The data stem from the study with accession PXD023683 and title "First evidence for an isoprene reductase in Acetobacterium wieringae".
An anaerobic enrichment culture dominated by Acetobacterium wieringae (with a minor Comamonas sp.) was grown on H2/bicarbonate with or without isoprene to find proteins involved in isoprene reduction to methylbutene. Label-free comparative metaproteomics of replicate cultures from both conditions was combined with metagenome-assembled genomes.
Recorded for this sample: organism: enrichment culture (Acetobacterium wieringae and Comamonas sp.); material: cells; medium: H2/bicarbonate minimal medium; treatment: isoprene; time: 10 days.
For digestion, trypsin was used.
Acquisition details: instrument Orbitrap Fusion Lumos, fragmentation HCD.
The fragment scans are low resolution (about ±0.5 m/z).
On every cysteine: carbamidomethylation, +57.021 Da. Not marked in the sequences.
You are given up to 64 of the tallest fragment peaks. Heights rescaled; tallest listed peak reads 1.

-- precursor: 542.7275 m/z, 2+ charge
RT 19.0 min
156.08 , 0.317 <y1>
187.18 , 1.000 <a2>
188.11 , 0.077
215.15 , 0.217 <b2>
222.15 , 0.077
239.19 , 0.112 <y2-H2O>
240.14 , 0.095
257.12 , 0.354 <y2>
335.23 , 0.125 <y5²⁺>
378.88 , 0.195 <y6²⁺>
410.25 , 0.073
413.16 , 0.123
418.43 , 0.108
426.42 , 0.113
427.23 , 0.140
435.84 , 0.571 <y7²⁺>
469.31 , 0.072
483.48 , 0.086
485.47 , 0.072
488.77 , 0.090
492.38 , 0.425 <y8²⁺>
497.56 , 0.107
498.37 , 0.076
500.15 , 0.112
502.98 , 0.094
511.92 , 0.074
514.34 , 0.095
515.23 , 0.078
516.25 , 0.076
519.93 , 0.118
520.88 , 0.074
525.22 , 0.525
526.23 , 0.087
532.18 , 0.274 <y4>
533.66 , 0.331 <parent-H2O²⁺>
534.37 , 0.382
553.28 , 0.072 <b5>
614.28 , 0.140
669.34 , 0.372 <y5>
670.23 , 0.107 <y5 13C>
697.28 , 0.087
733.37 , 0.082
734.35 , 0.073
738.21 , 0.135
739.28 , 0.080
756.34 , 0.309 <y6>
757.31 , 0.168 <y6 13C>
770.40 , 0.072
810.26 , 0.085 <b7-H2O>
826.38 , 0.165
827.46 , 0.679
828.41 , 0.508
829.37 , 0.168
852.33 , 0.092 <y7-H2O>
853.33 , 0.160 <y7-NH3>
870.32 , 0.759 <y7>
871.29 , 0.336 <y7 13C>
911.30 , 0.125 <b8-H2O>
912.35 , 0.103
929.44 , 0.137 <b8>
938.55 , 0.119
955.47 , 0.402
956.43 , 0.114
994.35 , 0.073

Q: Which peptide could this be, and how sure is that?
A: TLNSHCDTH (99%)

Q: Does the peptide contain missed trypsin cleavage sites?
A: No missed sites.

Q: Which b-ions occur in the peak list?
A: b2, b5 and b8.

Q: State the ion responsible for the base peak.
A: It is a2 at m/z 187.18: the first 2 residues (TL), charge 1+, minus CO.

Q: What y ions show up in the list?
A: y1, y2, y4, y5, y6, y7 and y8.